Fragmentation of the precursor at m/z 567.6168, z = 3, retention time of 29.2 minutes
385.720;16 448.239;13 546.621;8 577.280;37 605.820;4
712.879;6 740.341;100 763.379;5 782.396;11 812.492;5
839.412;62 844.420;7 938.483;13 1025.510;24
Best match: M[Oxidation]ELTK[Carbamidomethyl]SVVYEC[Carbamidomethyl]LR
Certainty: good
Modifications: oxidation on M1, carbamidomethylation on K5 and carbamidomethylation on C11
Formula: C72H121N19O24S2
Calculated mass: 1699.8273 Da
Mass error: +0.7 ppm
Explained intensity: 87%
Precursor neutral mass: 1699.829 Da
Residues the ladder does not order: M1-E2, L3-T4, C11-R13
Marked peaks:
- y_3+, 448.239
- y_4+, 577.280
- y_5+, 740.341
- y_6+, 839.412
- y_7+, 938.483
- y_8+, 1025.510
- y_9++, 605.820
- y_11++, 712.879
- b_6+, 763.379
- b_7-H2O+, 844.420

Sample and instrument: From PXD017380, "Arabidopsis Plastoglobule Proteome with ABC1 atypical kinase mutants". Species of origin: Arabidopsis thaliana. Experimental condition: strain: Col-0; time: 2.5 weeks growth; medium: soil, 16 hour photoperiod. The protein sample was treated with trypsin for digestion. Run on Q Exactive.